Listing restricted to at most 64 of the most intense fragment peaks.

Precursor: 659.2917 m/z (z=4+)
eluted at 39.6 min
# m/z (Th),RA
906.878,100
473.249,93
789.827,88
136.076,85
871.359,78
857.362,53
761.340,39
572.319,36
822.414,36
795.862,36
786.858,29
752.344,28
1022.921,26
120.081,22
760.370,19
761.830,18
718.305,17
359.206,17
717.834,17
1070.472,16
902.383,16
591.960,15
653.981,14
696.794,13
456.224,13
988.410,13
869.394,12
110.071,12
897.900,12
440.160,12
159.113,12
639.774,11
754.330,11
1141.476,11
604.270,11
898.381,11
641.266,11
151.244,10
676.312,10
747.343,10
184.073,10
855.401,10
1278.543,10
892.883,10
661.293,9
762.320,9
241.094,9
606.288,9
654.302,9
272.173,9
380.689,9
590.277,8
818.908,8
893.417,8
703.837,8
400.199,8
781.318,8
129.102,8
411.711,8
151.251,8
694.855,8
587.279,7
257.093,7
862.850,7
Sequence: RQDFETGC(cam)FHNEGYAYSVNSPR
Estimated confidence: 0.99
Mods: carbamidomethylation on C8
Elemental formula: C113H160N34O38S
Calculated monoisotopic mass: 2633.1353 Da
Precursor error: +0.9 ppm
Explained intensity: 56%
Measured neutral mass: 2633.138 Da
Order not shown by the fragments: R1-D3, F4-E5, T6-F9, E12-G13, P21-R22
Peak assignments:
110.07 → H immonium
120.08 → F immonium
136.08 → Y immonium
272.17 → y2
359.21 → y3
400.20 → b3
411.71 → y7++
456.22 → y4-NH3
473.25 → y4
572.32 → y5
639.77 → b10++
676.31 → b5
696.79 → b11++
747.34 → y13++
781.32 → b13-NH3++
789.83 → b13++
822.41 → y7
862.85 → b14-NH3++
871.36 → b14++
906.88 → b15++
988.41 → b16++
1022.92 → b17-H2O++
1141.48 → b9
1278.54 → b10

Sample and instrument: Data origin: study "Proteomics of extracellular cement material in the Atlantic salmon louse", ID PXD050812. Source species: Lepeophtheirus salmonis. Conditions of this sample: material: cement (egg string material); time: adult female; extract: SDS-PAGE gel band at 100 kDa. Proteins were proteolysed with trypsin. The instrument in this experiment was Orbitrap Eclipse; ions were fragmented by HCD.